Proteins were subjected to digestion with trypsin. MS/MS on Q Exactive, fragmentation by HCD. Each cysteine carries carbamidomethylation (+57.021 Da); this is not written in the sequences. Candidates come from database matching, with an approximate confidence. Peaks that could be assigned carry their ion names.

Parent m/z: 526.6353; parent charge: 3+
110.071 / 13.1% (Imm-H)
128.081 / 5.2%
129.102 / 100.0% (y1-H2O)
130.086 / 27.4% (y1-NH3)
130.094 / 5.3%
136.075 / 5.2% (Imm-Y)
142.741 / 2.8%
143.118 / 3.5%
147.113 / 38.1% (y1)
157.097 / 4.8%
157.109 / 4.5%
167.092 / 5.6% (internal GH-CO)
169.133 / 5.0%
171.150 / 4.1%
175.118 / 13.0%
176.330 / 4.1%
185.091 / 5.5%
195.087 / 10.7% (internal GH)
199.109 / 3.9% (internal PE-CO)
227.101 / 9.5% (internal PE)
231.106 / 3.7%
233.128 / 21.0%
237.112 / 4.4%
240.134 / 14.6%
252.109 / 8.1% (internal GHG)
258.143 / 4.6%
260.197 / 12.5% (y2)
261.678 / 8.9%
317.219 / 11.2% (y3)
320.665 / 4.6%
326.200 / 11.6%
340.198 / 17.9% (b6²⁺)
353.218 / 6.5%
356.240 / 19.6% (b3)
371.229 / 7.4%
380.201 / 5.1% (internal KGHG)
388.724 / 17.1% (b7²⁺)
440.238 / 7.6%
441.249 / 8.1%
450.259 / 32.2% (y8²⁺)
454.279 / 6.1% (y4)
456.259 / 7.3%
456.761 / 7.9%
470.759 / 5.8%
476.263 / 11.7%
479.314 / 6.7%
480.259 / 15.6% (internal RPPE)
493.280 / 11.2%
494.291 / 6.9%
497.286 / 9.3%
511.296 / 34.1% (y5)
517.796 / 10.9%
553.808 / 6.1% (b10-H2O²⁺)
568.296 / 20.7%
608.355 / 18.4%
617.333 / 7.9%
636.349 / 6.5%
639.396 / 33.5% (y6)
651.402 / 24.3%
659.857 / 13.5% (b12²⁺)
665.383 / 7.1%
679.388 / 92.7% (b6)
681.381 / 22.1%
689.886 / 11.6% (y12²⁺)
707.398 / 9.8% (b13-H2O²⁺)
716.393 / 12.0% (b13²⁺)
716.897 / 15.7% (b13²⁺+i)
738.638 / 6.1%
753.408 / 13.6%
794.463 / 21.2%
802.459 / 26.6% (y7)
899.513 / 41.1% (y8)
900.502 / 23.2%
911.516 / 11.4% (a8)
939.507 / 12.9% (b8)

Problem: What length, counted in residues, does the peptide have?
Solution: It contains 14 residues.

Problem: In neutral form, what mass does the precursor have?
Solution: Multiplying (m/z − 1.00728) by 3 gives a neutral mass of 1576.884 Da.

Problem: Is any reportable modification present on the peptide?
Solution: No, none.

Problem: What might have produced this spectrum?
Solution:
1. AKRPPEPYKGHGIK	firm